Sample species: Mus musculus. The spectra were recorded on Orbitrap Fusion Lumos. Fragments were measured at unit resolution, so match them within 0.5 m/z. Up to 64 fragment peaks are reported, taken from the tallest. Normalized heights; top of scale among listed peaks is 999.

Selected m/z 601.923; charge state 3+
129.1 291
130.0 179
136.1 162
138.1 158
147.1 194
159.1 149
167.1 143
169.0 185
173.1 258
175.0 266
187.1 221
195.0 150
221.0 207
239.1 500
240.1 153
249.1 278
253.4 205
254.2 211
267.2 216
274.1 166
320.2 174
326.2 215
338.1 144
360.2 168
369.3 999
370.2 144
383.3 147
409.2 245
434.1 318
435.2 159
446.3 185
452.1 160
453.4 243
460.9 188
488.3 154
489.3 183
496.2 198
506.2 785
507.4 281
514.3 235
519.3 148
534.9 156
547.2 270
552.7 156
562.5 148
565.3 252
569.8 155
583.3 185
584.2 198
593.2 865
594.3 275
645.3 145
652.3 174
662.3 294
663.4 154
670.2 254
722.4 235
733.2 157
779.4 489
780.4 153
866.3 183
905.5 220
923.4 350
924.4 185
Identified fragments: 175.0 y1+; 409.2 y3+; 506.2 y4+; 593.2 y5+; 722.4 y6+; 779.4 y7+; 866.3 y8+; 434.1 y8++; 923.4 y9+; 239.1 b2+; 326.2 b3+; 514.3 b5+; 488.3 y4-H2O+; 489.3 y4-NH3+; 583.3 b6-H3PO4+; 670.2 b7-H3PO4+; 507.4 y4+ isotope; 594.3 y5+ isotope; 780.4 y7+ isotope; 924.4 y9+ isotope
Match: THSTSS[Phospho]SIGSGESPFSR
Confidence: 40%
Alternative assignments: THSTSSS[Phospho]IGSGESPFSR - 35%; THSTS[Phospho]SSIGSGESPFSR - 10%; THST[Phospho]SSSIGSGESPFSR - 5%
Species: Mus musculus | Observed mass: 1802.747 Da